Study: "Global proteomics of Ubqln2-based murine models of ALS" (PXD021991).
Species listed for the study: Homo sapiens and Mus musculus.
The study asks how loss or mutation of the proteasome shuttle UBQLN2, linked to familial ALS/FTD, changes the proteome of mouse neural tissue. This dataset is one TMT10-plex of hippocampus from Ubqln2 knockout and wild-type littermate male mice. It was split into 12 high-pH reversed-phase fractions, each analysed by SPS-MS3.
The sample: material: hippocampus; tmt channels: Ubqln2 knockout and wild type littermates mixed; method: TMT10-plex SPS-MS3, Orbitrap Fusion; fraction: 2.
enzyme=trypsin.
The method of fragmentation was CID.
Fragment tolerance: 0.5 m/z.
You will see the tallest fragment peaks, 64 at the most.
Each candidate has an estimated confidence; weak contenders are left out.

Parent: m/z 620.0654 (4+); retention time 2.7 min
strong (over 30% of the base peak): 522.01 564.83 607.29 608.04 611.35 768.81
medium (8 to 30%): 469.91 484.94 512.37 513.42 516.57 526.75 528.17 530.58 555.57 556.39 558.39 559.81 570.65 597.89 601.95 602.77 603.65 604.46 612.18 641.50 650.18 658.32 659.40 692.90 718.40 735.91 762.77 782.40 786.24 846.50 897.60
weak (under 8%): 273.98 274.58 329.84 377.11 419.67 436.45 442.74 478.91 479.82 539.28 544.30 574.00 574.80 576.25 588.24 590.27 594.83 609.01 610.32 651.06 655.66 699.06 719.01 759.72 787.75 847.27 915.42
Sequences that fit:
* (tmt)-QYQHQHQQQQQQQQQVR	99%
Share of listed intensity explained: 31%
Cleavages seen: 5 of 16
Source protein: Kelch-like protein 8 (Klhl8, P59280)
Precursor neutral mass: 2476.232 Da
Order not fixed by the main ion series: Q1-Q7, V16-R17
Identified fragments: 273.98 [y2], 564.83 [y13+++ or b11+++], 590.27 [b7++], 607.29 [b12+++], 650.18 [y10++ or b13+++], 658.32 [y5], 659.40 [y5 isotope], 692.90 [b14+++], 718.40 [b9++], 782.40 [y12++ or b10++], 786.24 [y6 or b4], 846.50 [y13++ or b11++]